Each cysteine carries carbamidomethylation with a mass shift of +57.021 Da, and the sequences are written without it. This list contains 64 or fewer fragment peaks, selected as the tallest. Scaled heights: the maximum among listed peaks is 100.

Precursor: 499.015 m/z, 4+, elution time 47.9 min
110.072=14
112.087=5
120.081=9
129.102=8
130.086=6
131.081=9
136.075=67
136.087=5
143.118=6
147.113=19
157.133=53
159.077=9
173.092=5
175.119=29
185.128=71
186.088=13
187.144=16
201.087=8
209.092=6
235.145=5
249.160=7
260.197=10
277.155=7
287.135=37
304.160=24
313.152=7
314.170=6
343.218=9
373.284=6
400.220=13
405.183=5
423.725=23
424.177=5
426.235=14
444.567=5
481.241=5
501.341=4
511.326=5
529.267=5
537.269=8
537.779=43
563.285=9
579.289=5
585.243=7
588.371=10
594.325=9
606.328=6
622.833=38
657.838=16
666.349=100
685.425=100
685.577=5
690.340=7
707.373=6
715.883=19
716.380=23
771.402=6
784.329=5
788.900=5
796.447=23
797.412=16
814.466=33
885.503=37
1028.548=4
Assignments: 175.119 y(1) +R; 304.160 y(2) +E; 690.340 y(5) +EKE; 423.725 y(6)++ +R; 481.241 y(7)++ +D; 537.779 y(8)++ +L; 594.325 y(9)++ +I; 622.833 y(10)++ +G; 666.349 y(11)++ +S; 444.567 y(11)+++; 715.883 y(12)++ +V; 797.412 y(13)++ +Y; 159.077 b(2) +TG; 287.135 b(3) +Q; 400.220 b(4) +I; 563.285 b(5) +Y; 529.267 y(8)-NH3++; 657.838 y(11)-NH3++; 707.373 y(12)-NH3++; 788.900 y(13)-NH3++; 131.081 a(2); 186.088 GQ internal; 249.160 IY-CO internal; 277.155 IY internal; 112.087 Imm-R-NH3; 136.075 Imm-Y; 716.380 y(12)++ isotope
Rank 1: TGQIYVSGILDREKEER, probability 99%
Mods: none
Elemental formula: C85H141N25O30
Monoisotopic mass: 1992.0276 Da
Bonds covered: 13 of 16
From protein: Protocadherin Fat 4 (FAT4, Q6V0I7)
Residues: 3352-3368
Measured neutral mass: 1992.031 Da
Probably mixed in: LAEPSQLLK [z=2] - 147.113 y(1); 185.128 b(2); 260.197 y(2); 314.170 b(3); 501.341 y(4); 588.371 y(5); 685.425 y(6); 814.466 y(7); 885.503 y(8)

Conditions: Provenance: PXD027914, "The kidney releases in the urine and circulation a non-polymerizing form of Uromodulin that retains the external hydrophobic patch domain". Sample from Homo sapiens. The sample: material: urine; method: Orbitrap Exploris 480, FAIMS 3 compensation voltages, 180 min gradient. The enzyme used for digestion was trypsin. Which fragmentation method? HCD.